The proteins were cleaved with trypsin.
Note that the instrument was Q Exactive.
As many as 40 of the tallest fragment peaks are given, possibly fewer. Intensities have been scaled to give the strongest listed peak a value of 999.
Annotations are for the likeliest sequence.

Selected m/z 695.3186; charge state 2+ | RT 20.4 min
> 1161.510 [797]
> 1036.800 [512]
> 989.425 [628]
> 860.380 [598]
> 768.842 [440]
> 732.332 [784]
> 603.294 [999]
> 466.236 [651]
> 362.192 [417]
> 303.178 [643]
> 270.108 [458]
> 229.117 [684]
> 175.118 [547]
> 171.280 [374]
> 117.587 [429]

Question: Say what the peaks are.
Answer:
ion	m/z
y1	175.118
b2	229.117
y3	303.178
y4	466.236
y5	603.294
y6	732.332
y7	860.380
y8	989.425
y10	1161.510

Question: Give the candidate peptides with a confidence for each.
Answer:
  IDTAEQEHYAGR [confident, 99%]

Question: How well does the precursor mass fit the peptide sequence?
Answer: The theoretical m/z is 695.3233, which gives an error of -6.8 ppm.

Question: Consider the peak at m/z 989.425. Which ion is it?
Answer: That's y8 at m/z 989.425, in other words the last 8 residues (EQEHYAGR), charge 1+.

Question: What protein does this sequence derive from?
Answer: Uncharacterized protein (NITMOv2_0252, A0A0K2G6U1), residues 29 to 40.